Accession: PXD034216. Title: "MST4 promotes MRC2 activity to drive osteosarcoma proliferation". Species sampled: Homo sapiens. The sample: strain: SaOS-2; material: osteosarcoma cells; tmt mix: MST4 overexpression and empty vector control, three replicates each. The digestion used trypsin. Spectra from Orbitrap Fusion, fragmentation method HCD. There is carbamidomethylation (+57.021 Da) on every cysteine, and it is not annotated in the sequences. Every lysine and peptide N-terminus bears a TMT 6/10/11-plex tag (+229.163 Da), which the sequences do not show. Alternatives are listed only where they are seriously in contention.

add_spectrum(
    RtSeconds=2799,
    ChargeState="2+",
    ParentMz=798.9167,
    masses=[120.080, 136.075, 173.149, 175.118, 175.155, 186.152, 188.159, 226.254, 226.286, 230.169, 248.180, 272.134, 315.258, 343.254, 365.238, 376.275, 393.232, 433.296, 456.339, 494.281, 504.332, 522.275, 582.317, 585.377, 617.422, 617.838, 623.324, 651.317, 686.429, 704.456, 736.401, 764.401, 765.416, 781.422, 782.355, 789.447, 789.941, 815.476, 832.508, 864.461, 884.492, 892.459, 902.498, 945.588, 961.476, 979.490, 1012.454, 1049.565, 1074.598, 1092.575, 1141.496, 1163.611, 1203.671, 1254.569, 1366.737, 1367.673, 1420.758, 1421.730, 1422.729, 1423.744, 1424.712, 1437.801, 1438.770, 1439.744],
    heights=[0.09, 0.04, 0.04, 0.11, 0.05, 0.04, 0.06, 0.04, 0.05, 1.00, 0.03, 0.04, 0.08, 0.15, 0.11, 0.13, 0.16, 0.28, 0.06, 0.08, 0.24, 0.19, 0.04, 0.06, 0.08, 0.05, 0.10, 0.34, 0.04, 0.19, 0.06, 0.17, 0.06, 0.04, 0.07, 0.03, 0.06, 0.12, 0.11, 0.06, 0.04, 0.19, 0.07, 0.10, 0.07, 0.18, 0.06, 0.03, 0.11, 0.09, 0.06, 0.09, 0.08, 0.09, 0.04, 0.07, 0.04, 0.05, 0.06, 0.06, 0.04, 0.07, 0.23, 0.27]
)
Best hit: LLETESFQMNR (prob. 99%)
Mods: only the fixed ones; Chemical formula: C66[13C]4H114N17[15N]O22S; Precursor error: +0.5 ppm; From protein: Acetyl-CoA carboxylase 1 (ACACA, Q13085); Position in protein: 597-607; Species: Homo sapiens; Neutral mass: 1595.819 Da; Order not shown by the fragments: Q8-N10
Ion assignments: 175.118 (y1), 782.355 (y6), 1012.454 (y8), 1141.496 (y9), 1254.569 (y10), 343.254 (b1), 456.339 (b2), 585.377 (b3), 686.429 (b4), 815.476 (b5), 902.498 (b6), 1049.565 (b7), 1422.729 (b10), 272.134 (y2-NH3), 884.492 (b6-H2O), 315.258 (a1), 120.080 (Imm-F), 230.169 (cleaved tag), 1423.744 (b10 iso1)